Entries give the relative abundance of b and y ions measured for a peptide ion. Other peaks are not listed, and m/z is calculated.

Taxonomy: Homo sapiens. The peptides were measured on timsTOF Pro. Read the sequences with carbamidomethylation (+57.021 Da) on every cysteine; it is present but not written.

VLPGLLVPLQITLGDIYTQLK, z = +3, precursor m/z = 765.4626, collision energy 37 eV
[480.318]=1.000 "b5"
[652.366]=0.099 "y5"
[692.471]=0.571 "b7"
[902.607]=0.703 "b9"
[937.499]=0.978 "y8"

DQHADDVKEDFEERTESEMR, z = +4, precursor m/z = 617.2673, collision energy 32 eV
[244.093]=0.189 "b2"
[306.159]=0.670 "y2"
[381.152]=0.467 "b3"
[435.202]=0.416 "y3"
[454.716]=0.375 "y7 2+"
[455.207]=0.381 "b8 2+"
[519.238]=0.416 "y8 2+"
[519.728]=0.639 "b9 2+"
[522.234]=0.375 "y4"
[567.216]=0.161 "b5"
[583.759]=0.251 "y9 2+"
[651.277]=0.137 "y5"
[657.293]=1.000 "y10 2+"
[682.243]=0.364 "b6"
[714.807]=0.406 "y11 2+"
[715.297]=0.426 "b12 2+"
[752.324]=0.237 "y6"
[779.328]=0.368 "y12 2+"
[779.818]=0.845 "b13 2+"
[781.311]=0.471 "b7"
[843.375]=0.340 "y13 2+"
[892.910]=0.210 "y14 2+"
[950.423]=0.316 "y15 2+"
[1007.937]=0.189 "y16 2+"
[1300.544]=0.137 "b11"

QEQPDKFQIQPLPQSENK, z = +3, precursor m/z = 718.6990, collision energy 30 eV
[258.108]=0.569 "b2"
[386.167]=0.767 "b3"
[456.743]=0.659 "y8 2+"
[477.230]=0.222 "y4"
[557.780]=1.000 "b9 2+"
[605.289]=0.168 "y5"
[621.809]=0.605 "b10 2+"
[670.336]=0.461 "b11 2+"
[702.342]=0.258 "y6"
[726.342]=0.455 "b6"
[778.925]=0.707 "y13 2+"
[815.426]=0.281 "y7"
[873.410]=0.455 "b7"
[884.965]=0.419 "y15 2+"
[912.479]=0.599 "y8"
[948.994]=0.772 "y16 2+"
[1001.469]=0.186 "b8"
[1040.537]=0.479 "y9"
[1242.611]=0.395 "b10"

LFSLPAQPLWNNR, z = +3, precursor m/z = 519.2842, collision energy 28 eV
[289.162]=0.496 "y2"
[348.192]=0.664 "b3"
[400.214]=0.655 "y6 2+"
[403.205]=1.000 "y3"
[461.276]=0.588 "b4"
[464.243]=0.588 "y7 2+"
[548.288]=0.950 "y9 2+"
[558.329]=0.437 "b5"
[589.284]=0.983 "y4"
[702.368]=0.412 "y5"
[757.424]=0.588 "b7"
[799.421]=0.563 "y6"
[998.517]=0.546 "y8"

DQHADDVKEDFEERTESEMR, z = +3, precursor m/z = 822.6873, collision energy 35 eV
[306.159]=0.313 "y2"
[381.152]=0.571 "b3"
[452.189]=1.000 "b4"
[454.716]=0.701 "y7 2+"
[455.207]=0.742 "b8 2+"
[519.238]=0.660 "y8 2+"
[519.728]=0.558 "b9 2+"
[567.216]=0.428 "b5"
[657.293]=0.578 "y10 2+"
[682.243]=0.408 "b6"
[779.328]=0.667 "y12 2+"
[779.818]=0.796 "b13 2+"
[781.311]=0.259 "b7"
[892.910]=0.381 "y14 2+"
[909.406]=0.286 "b8"
[950.423]=0.395 "y15 2+"
[1007.937]=0.653 "y16 2+"
[1037.468]=0.415 "y8"
[1043.455]=0.156 "y17 2+"
[1080.951]=0.605 "b18 2+"
[1111.985]=0.415 "y18 2+"

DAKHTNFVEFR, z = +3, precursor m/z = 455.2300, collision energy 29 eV
[277.140]=0.469 "b5 2+"
[322.187]=0.965 "y2"
[334.162]=0.623 "b6 2+"
[406.208]=0.531 "y6 2+"
[456.732]=1.000 "y7 2+"
[457.230]=0.545 "b8 2+"
[553.273]=0.937 "b5"
[697.367]=0.308 "y5"
[811.410]=0.665 "y6"
[912.457]=0.252 "y7"

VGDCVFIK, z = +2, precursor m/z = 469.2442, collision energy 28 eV
[260.197]=0.357 "y2"
[407.265]=0.494 "y3"
[432.155]=0.857 "b4"
[506.334]=0.220 "y4"
[666.364]=0.327 "y5"
[678.292]=0.488 "b6"
[781.391]=0.470 "y6"
[838.413]=1.000 "y7"

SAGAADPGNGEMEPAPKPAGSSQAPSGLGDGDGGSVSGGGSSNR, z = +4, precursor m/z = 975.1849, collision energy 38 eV
[520.247]=0.496 "y5"
[634.290]=0.479 "y7"
[721.322]=0.793 "y8"
[768.338]=0.570 "y18 2+"
[927.380]=0.207 "b11"
[1138.516]=1.000 "b25 2+"